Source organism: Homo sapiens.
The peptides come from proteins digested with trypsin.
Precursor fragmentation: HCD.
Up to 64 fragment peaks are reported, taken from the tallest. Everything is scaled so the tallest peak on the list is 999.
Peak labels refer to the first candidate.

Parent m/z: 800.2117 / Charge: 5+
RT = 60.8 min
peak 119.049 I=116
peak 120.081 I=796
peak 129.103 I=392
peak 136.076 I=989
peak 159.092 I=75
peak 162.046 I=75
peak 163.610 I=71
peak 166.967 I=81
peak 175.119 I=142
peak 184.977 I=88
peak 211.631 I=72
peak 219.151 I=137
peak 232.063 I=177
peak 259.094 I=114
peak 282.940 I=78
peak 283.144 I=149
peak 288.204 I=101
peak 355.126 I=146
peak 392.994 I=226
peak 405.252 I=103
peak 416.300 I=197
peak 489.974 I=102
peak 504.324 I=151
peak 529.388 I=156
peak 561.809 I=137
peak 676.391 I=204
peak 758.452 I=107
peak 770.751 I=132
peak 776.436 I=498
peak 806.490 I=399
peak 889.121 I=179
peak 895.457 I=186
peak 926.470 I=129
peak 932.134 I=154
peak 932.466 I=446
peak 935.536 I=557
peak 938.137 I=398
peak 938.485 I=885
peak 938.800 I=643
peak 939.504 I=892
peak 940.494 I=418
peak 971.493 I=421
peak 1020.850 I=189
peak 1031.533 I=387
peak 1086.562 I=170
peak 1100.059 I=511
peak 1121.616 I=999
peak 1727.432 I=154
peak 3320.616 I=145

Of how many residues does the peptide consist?
The peptide is 31 residues long.

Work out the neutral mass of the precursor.
In daltons, 3996.022, from (m/z − 1.00728) × 5.

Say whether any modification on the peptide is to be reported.
No, none to report.

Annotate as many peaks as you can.
y1 +R = 175.119; y2 +L = 288.204; y3 +K = 416.300; y4 +L = 529.388; y6 +NY = 806.490; y7 +E = 935.536; y8 +W = 1121.616; y14(2+) = 938.485; y15(2+) +W = 1031.533; y16(2+) +H = 1100.059; y21(3+) = 938.137; b3 +KYI = 405.252; b4 +V = 504.324; b7 +QSG = 776.436; b8 +Y = 939.504; b9 +F = 1086.562; EE internal = 259.094; Imm-F = 120.081; Imm-Y = 136.076; Imm-W = 159.092

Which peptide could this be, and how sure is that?
KYIVQSGYFVEENLQHWSYFQTKWENYLKLR
Match confidence: confident
Could also be: none found

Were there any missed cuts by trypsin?
It contains 3, located after K1, K23 and K29.

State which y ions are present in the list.
y1, y2, y3, y4, y6, y7, y8, y14, y15, y16 and y21.